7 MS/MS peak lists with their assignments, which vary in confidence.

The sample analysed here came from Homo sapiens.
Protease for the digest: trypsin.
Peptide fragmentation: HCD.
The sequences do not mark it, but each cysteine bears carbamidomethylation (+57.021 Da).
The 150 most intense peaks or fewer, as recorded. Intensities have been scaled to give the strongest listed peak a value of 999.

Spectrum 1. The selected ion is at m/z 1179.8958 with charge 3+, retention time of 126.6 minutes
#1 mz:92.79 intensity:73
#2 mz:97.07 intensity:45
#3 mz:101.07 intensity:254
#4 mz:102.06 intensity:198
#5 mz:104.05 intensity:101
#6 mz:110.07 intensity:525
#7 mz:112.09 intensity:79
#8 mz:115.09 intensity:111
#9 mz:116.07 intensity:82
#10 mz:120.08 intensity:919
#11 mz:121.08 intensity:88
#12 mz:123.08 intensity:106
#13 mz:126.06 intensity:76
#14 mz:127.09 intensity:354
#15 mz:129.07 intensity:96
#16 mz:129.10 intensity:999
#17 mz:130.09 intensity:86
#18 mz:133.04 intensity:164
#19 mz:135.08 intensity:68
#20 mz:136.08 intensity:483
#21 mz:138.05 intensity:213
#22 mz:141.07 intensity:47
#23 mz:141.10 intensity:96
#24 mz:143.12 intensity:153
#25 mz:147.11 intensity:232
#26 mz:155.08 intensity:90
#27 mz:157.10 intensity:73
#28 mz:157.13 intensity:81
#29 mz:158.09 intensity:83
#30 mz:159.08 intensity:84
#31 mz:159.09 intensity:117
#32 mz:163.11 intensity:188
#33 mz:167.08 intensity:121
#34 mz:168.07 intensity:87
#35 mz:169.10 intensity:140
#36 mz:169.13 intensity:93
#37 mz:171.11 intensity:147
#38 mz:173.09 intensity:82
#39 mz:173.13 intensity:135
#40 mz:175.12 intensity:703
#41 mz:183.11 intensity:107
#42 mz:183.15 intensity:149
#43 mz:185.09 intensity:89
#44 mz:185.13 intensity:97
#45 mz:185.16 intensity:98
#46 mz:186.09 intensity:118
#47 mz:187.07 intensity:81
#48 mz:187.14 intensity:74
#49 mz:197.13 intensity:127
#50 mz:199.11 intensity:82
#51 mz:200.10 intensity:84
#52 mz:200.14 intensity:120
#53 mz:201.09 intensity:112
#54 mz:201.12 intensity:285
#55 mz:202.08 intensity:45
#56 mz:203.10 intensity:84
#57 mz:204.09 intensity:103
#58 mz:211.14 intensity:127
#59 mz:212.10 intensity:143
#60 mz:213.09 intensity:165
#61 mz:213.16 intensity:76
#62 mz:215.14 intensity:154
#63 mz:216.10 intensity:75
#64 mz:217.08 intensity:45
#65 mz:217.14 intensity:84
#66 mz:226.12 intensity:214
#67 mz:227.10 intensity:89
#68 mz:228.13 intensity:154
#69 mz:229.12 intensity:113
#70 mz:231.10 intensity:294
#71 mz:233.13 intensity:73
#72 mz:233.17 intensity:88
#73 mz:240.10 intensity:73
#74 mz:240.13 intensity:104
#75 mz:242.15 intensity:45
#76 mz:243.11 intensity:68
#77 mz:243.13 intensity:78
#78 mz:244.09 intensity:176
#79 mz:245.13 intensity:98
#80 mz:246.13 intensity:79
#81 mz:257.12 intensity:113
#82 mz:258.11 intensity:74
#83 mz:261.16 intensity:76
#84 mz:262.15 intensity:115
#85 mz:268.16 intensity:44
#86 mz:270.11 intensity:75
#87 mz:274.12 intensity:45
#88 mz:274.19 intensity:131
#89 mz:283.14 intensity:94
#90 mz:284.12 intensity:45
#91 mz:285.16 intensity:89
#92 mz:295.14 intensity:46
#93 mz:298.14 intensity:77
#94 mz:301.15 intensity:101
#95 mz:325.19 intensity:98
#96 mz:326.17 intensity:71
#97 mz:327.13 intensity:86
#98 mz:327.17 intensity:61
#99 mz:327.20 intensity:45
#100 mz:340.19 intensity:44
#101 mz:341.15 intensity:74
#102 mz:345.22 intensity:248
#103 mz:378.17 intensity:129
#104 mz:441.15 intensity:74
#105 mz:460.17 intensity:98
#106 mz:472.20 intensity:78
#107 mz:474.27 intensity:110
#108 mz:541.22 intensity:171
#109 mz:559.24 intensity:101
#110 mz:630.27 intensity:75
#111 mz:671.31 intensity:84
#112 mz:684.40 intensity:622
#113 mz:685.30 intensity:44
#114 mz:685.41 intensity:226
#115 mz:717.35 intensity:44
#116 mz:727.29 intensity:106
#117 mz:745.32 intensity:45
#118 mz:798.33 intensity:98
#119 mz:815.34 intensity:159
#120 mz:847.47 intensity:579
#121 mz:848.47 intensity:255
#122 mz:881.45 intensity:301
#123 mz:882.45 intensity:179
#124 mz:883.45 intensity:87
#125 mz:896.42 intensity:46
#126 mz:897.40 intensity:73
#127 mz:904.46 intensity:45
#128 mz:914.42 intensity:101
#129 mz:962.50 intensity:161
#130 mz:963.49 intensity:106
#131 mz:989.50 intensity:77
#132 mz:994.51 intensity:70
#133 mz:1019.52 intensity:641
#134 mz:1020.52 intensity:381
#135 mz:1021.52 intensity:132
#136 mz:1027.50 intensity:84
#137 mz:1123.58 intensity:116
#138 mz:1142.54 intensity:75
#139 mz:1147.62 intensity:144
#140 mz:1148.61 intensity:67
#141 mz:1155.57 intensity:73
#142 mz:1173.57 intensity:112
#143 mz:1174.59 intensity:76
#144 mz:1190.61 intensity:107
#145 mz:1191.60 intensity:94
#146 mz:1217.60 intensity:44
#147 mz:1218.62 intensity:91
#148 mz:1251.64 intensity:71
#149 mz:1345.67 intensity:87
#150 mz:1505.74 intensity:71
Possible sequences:
  AEGSDVANAVLDGADCIMLSGETAK[Carbamyl]GDYPLEAVR | 0.90
Species: Homo sapiens
Matched peaks:
E immonium	102.06
M immonium	104.05
R-NH3 immonium	112.09
C(cam) immonium	133.04
Y immonium	136.08
y1-NH3	158.09
a2	173.09
y1	175.12
b2	201.09
b3-H2O	240.10
internal DGA	244.09
internal ANA	257.12
b3	258.11
y2	274.19
internal VAN	285.16
b4-H2O	327.13
internal PLE	340.19
y3	345.22
b5	460.17
y4	474.27
b6-H2O	541.22
b6	559.24
b7	630.27
y6	684.40
y6 13C	685.41
b8-NH3	727.29
b9-NH3	798.33
y7	847.47
y7 13C	848.47
b10-H2O	896.42
b10-NH3	897.40
b10	914.42
y8	962.50
y8 13C	963.49
y9	1019.52
y9 13C	1020.52
y9 13C2	1021.52
b11	1027.50
b12	1142.54
y10	1190.61
y12-NH3	1345.67

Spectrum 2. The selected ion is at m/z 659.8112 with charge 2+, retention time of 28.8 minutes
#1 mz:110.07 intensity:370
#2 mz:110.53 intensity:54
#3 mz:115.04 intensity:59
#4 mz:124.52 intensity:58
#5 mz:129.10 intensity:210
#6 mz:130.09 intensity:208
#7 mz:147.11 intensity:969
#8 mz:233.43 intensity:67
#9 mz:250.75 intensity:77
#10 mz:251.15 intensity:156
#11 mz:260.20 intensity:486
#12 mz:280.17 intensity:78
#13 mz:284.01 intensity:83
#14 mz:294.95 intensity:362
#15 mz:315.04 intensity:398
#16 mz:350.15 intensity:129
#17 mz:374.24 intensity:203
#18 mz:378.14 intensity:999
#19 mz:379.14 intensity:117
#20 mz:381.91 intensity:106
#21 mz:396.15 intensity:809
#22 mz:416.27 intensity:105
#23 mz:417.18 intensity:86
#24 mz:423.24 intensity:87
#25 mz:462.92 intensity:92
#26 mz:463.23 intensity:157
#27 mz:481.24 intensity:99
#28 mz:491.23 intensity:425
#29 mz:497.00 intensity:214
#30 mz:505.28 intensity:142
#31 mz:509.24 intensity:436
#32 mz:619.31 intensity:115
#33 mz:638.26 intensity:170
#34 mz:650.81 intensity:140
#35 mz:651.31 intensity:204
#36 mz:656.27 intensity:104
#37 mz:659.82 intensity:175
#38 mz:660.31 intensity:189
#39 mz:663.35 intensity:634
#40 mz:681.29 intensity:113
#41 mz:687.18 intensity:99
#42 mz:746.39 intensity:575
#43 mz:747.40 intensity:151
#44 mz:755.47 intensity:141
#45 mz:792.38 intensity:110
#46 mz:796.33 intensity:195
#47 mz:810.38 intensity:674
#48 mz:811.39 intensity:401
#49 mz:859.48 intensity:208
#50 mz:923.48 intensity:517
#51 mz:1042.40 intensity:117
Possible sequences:
  EEHLM[Oxidation]SAMNIK | 0.99
Species: Homo sapiens
Matched peaks:
H immonium	110.07
y1-H2O	129.10
y1-NH3	130.09
y1	147.11
internal HL	251.15
y2	260.20
y3	374.24
b3-H2O	378.14
b3-H2O 13C	379.14
b3	396.15
a4	481.24
b4-H2O	491.23
y4	505.28
b4	509.24
b5-H2O	638.26
precursor-H2O++	650.81
precursor-H2O++ 13C	651.31
b5	656.27
precursor++	659.82
y6	663.35
y7-H2O	792.38
b7-H2O	796.33
y7	810.38
y7 13C	811.39
y8-CH4SO	859.48
y8	923.48
b9-NH3	1042.40

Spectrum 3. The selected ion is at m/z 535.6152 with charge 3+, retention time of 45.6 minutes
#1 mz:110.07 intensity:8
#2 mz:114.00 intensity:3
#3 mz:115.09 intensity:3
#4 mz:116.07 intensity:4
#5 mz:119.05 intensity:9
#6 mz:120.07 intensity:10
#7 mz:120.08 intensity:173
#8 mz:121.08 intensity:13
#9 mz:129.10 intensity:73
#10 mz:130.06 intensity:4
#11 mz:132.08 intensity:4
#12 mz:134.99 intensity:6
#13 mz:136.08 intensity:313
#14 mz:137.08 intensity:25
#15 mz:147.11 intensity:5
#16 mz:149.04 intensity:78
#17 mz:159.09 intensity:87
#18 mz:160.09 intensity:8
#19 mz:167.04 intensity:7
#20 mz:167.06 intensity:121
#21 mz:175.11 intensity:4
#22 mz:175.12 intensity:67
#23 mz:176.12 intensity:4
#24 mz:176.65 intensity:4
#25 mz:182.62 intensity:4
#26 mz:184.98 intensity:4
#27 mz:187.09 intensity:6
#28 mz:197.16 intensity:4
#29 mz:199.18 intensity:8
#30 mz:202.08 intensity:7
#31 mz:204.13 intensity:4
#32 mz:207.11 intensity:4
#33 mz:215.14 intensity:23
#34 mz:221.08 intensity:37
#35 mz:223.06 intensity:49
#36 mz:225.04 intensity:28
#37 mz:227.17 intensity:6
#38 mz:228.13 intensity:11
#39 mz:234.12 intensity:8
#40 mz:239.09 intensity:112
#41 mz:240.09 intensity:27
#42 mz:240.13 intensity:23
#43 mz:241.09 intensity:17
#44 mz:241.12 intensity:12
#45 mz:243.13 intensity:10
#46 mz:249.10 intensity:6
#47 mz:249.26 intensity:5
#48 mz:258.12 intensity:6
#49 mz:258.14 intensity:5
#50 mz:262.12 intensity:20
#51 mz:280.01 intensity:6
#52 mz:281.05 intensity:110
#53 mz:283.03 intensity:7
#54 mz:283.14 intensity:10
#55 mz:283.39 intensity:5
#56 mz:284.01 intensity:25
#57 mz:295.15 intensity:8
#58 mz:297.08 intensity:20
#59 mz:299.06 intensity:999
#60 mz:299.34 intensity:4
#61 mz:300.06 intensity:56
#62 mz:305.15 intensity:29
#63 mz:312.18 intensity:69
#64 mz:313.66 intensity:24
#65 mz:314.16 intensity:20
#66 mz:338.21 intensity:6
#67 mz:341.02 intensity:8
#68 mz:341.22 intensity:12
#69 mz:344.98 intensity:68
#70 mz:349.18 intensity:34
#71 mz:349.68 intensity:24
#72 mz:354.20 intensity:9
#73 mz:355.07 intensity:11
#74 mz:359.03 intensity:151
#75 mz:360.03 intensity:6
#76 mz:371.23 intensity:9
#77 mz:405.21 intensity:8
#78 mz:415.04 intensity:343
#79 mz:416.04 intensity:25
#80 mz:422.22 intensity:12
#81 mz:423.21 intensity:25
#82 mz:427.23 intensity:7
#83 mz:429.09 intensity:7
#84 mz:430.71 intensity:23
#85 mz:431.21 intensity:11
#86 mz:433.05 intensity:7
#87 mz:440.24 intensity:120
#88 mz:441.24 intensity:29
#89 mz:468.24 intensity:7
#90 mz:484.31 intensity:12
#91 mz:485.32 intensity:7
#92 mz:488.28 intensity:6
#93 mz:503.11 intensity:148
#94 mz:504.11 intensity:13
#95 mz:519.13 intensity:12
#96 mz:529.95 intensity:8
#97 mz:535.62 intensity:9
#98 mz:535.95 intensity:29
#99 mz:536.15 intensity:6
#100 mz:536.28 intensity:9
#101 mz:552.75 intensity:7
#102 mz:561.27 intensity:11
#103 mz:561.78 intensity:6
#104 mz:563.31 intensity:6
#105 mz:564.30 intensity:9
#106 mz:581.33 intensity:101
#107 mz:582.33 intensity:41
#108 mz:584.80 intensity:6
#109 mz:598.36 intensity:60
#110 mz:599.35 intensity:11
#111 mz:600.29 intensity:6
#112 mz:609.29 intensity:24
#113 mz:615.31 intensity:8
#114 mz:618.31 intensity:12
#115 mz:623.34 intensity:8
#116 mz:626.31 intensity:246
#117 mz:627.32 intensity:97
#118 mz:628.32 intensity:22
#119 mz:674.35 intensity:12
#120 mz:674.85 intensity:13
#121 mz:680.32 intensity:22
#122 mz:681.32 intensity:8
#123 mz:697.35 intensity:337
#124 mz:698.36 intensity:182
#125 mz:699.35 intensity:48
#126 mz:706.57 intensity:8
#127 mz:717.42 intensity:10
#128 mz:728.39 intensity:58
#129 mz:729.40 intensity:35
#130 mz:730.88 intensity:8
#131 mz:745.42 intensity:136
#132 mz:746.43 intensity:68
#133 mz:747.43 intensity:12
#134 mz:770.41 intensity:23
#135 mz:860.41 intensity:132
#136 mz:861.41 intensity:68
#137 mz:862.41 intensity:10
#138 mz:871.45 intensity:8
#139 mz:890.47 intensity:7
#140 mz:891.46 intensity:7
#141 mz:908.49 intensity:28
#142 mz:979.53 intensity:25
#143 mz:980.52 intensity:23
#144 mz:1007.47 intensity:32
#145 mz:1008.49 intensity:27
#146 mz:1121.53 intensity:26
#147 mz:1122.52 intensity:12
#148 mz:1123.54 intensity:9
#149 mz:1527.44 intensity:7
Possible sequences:
  KELLNFYAWQHR | 0.99
Species: Homo sapiens
Matched peaks:
H immonium	110.07
F immonium	120.08
F immonium 13C	121.08
Y immonium	136.08
Y immonium 13C	137.08
W immonium	159.09
W immonium 13C	160.09
y1	175.12
y1 13C	176.12
internal LL-CO	199.18
internal EL-CO	215.14
internal LL	227.17
internal LN	228.13
internal NF-CO	234.12
b2-H2O	240.13
b2-NH3	241.12
internal EL	243.13
internal AW	258.12
b2	258.14
internal NF	262.12
y2-NH3	295.15
y4-NH3++	305.15
y2	312.18
y4++	313.66
y4++ 13C	314.16
internal LLN	341.22
y5++	349.18
y5++ 13C	349.68
b3-NH3	354.20
b3	371.23
y3-H2O	422.22
y3-NH3	423.21
y6++	430.71
y6++ 13C	431.21
y3	440.24
y3 13C	441.24
b4	484.31
b4 13C	485.32
y8-NH3++	552.75
y8++	561.27
b5-NH3	581.33
b5-NH3 13C	582.33
b5	598.36
y4-NH3	609.29
y4	626.31
y4 13C	627.32
y4 13C2	628.32
y10++	674.35
y10++ 13C	674.85
y5-NH3	680.32
y5-NH3 13C	681.32
y5	697.35
y5 13C	698.36
y5 13C2	699.35
b6-NH3	728.39
b6-NH3 13C	729.40
b6	745.42
b6 13C	746.43
b6 13C2	747.43
y6	860.41
y6 13C	861.41
y6 13C2	862.41
b7-H2O	890.47
b7-NH3	891.46
b7	908.49
b8	979.53
b8 13C	980.52
y8	1121.53

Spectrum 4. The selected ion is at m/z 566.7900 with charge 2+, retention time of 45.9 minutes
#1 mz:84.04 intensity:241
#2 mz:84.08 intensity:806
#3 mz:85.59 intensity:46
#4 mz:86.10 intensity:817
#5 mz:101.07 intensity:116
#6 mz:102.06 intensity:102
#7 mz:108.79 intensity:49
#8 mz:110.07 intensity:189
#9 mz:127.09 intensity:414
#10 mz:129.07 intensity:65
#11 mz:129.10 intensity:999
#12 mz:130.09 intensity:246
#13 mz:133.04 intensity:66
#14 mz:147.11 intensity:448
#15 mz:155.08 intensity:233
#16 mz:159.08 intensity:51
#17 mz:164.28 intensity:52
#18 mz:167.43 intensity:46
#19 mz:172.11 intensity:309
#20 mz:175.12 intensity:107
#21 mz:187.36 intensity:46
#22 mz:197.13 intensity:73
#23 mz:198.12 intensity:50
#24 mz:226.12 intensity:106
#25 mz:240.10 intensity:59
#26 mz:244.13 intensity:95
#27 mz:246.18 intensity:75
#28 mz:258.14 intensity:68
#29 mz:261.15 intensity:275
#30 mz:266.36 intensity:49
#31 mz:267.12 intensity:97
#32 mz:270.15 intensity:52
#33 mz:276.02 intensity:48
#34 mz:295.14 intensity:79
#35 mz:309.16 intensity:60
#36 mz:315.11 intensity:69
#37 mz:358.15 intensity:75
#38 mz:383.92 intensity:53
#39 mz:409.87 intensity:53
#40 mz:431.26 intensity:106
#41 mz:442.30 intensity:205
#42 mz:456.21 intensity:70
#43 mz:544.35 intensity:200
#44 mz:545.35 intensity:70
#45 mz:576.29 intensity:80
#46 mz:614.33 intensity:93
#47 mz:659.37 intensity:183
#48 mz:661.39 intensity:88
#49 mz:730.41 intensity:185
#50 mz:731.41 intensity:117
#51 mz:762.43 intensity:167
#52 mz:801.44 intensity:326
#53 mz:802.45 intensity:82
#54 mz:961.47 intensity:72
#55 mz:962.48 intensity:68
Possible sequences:
  [Carbamyl]-KCAADLGLNK | 0.90
Species: Homo sapiens
Matched peaks:
K-NH3 immonium	84.08
L/I immonium	86.10
y1-H2O	129.10
y1-NH3	130.09
C(cam) immonium	133.04
y1	147.11
b1	172.11
y2-NH3	244.13
y2	261.15
b2-NH3	315.11
y4	431.26
b4-H2O	456.21
y5	544.35
y5 13C	545.35
y6	659.37
y7	730.41
y7 13C	731.41
y8	801.44
y8 13C	802.45
y9	961.47
y9 13C	962.48

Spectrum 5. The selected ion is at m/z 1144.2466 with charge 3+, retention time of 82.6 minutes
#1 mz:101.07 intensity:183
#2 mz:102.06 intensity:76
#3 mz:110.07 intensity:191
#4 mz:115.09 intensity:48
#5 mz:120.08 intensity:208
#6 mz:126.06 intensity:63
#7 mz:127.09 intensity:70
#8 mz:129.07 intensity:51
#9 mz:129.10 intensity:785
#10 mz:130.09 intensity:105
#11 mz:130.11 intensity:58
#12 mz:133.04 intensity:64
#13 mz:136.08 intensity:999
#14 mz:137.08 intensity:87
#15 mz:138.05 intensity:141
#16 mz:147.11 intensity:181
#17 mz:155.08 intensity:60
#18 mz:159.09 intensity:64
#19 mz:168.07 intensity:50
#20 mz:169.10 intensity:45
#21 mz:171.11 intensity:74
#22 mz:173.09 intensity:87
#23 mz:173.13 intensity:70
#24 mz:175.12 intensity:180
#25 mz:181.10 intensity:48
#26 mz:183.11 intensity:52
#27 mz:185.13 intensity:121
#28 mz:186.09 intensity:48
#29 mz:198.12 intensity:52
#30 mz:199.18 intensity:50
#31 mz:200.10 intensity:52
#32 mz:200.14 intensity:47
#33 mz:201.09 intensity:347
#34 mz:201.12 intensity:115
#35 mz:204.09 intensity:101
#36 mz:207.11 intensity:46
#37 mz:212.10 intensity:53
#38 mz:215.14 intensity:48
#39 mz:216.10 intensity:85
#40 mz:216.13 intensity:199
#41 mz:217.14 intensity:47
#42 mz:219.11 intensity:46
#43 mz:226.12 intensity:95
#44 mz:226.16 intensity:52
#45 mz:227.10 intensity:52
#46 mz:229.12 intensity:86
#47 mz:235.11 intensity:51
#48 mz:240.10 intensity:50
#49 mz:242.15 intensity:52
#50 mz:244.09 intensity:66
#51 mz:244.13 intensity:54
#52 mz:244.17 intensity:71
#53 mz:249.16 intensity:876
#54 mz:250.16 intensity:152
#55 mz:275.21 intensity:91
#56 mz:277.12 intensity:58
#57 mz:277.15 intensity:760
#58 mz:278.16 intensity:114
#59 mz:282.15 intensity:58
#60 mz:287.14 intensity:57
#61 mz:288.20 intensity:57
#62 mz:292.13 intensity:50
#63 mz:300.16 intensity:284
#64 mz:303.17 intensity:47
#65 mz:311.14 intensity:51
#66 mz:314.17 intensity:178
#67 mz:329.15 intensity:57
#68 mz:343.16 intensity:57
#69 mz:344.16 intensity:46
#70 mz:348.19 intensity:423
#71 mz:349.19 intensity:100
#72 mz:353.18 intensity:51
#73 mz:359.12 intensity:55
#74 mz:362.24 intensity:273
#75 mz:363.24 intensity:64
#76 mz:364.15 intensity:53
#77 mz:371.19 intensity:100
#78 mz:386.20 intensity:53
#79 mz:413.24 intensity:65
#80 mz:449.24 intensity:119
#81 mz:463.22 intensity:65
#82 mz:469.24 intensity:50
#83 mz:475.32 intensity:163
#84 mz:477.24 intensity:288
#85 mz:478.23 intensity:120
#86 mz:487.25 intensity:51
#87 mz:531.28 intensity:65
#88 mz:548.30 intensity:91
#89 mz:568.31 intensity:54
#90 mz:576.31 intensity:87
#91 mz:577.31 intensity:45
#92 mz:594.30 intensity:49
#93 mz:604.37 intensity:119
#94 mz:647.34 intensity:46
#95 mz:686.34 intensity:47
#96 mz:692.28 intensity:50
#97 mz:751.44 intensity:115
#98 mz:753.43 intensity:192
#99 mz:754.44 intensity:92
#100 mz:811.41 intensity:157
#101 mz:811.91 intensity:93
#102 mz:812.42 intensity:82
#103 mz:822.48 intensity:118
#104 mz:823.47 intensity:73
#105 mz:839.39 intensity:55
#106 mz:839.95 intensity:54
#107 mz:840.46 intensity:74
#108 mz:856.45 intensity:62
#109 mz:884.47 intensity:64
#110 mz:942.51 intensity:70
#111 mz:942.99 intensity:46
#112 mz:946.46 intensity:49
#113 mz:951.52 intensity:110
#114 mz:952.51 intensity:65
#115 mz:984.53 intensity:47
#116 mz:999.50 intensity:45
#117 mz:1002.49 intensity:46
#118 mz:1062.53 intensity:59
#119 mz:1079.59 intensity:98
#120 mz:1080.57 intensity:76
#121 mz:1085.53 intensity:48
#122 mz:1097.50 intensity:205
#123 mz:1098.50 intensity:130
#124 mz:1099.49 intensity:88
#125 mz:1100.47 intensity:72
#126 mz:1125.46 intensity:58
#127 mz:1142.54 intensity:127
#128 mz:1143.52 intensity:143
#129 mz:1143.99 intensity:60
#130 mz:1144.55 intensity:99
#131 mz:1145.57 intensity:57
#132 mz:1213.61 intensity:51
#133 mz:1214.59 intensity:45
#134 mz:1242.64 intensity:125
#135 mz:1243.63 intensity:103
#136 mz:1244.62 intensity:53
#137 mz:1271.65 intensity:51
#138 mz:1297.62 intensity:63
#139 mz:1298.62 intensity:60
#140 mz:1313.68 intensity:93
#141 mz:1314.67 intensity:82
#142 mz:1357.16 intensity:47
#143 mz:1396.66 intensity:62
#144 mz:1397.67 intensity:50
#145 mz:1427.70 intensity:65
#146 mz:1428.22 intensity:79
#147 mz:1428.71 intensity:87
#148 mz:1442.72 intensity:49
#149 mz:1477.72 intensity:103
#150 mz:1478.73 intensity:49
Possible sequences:
  YLAEVAAGDDKKGIVDQSQQAYQEAFEISKK as its M+1 isotope | 0.90
Species: Homo sapiens
Matched peaks:
Q immonium	101.07
E immonium	102.06
F immonium	120.08
internal AG	129.07
y1-H2O	129.10
y1-NH3	130.09
y1-H2O 13C	130.11
Y immonium	136.08
Y immonium 13C	137.08
y1	147.11
internal VA	171.11
internal AE-CO	173.09
internal IS-CO	173.13
internal IS-H2O	183.11
internal LA	185.13
internal SK-H2O	198.12
internal QA	200.10
internal AE	201.09
internal IS	201.12
internal AY-CO	207.11
internal QS	216.10
internal SK	216.13
internal SK 13C	217.14
internal AF	219.11
internal EV	229.12
internal AY	235.11
internal VAA	242.15
internal DQ	244.09
internal DK	244.13
a2	249.16
a2 13C	250.16
y2	275.21
internal FE	277.12
b2	277.15
b2 13C	278.16
internal AEV-H2O	282.15
internal YQ	292.13
internal AEV	300.16
internal QEA-H2O	311.14
internal LAE	314.17
internal QEA	329.15
internal VDQ	343.16
internal QSQ	344.16
b3	348.19
b3 13C	349.19
internal AGDD	359.12
y3	362.24
y3 13C	363.24
internal AEVA	371.19
internal LAEV	413.24
a4	449.24
y4	475.32
b4	477.24
internal DDKK	487.25
y9-H2O++	531.28
b5	576.31
b5 13C	577.31
y5	604.37
b6	647.34
y6	751.44
y7	822.48
y7 13C	823.47
y8	951.52
y9	1079.59
y10	1242.64
y10 13C	1243.63
y11	1313.68
y11 13C	1314.67
y26++	1427.70
y26++ 13C	1428.22
y26++ 13C2	1428.71

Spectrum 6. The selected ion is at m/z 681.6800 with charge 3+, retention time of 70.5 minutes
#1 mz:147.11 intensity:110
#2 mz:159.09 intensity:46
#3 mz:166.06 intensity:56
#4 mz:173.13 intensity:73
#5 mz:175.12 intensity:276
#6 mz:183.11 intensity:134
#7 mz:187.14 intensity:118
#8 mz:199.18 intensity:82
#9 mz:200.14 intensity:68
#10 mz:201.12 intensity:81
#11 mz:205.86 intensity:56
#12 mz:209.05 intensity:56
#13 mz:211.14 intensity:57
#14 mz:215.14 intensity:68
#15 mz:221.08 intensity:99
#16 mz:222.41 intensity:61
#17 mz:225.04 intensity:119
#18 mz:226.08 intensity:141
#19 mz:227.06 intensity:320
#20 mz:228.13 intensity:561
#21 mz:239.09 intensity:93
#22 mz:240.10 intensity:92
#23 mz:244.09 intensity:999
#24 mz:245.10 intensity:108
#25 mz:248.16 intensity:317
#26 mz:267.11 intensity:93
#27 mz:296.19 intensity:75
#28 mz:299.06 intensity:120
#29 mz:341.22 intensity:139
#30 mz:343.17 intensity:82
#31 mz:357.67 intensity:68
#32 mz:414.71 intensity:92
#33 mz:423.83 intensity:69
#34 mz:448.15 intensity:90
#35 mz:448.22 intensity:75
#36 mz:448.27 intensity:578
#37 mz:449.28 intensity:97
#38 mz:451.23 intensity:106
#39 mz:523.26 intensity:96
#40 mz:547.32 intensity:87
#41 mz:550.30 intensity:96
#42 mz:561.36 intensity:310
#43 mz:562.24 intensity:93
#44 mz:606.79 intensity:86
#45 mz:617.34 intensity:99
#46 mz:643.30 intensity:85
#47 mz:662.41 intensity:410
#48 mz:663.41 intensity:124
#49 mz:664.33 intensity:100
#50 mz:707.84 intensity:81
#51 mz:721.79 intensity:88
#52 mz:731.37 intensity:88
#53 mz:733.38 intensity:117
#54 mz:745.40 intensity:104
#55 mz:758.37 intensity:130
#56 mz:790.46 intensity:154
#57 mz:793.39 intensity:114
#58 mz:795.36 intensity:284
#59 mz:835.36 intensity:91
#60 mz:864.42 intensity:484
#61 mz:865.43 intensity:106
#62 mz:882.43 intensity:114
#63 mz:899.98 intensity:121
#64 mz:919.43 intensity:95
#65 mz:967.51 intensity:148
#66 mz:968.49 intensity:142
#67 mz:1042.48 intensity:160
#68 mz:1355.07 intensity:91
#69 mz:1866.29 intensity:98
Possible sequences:
  DQVAIHEAMEQQTISITK as its M+1 isotope | 0.90
Species: Homo sapiens
Matched peaks:
y1	147.11
internal IS-CO	173.13
internal IS-H2O	183.11
internal TI-CO	187.14
internal QV-CO	200.14
internal IS	201.12
internal TI	215.14
b2-H2O	226.08
b2-NH3	227.06
internal QV	228.13
b2	244.09
b2 13C	245.10
y2	248.16
b3	343.17
y4	448.27
y4 13C	449.28
internal AIHE	451.23
y5	561.36
y6	662.41
y6 13C	663.41
b6	664.33
y13++	758.37
y7	790.46
b7	793.39
b8	864.42
b8 13C	865.43
y16++	899.98

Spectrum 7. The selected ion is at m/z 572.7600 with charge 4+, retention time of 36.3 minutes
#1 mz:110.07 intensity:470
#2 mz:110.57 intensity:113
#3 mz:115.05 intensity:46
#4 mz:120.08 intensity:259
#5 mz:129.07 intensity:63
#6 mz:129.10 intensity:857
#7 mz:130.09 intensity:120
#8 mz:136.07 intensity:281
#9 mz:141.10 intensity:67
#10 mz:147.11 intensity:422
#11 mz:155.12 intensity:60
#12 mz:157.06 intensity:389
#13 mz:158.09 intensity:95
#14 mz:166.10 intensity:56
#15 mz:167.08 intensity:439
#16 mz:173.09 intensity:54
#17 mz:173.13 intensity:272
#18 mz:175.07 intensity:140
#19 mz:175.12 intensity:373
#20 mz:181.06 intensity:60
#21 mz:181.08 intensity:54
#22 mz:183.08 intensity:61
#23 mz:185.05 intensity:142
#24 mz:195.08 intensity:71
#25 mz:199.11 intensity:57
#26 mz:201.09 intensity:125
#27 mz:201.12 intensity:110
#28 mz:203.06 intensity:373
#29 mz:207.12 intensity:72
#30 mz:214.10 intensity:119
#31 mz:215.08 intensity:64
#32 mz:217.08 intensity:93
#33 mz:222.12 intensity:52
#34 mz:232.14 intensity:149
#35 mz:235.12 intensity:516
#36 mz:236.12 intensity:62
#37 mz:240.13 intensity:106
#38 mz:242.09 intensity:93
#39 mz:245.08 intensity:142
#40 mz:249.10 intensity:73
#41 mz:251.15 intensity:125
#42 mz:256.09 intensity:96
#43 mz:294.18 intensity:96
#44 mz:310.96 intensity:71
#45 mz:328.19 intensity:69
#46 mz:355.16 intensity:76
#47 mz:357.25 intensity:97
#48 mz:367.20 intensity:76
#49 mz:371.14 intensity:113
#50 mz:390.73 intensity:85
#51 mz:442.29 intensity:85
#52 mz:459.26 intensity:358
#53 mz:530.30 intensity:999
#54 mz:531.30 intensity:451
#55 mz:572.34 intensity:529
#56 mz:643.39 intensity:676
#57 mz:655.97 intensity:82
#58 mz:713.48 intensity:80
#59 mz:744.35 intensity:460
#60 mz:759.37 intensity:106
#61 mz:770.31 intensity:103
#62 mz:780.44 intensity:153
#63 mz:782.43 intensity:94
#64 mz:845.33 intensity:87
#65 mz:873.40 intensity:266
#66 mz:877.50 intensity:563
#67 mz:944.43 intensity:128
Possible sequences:
  QMEKDETVSDCSPHIANIGR as its M+1 isotope | 0.50
  Q[Deamidated]MEKDETVSDCSPHIANIGR | 0.40
Either deamidation, or the instrument picked a heavier isotope.
Species: Homo sapiens
Matched peaks (best match):
H immonium	110.07
y1-NH3	158.09
y1	175.12
y2	232.14
b2-H2O	242.09
y3-NH3	328.19
b3-H2O	371.14
y7++	390.73
y4	459.26
y5	530.30
y5 13C	531.30
y6	643.39
y7	780.44
b7-NH3	845.33
y8	877.50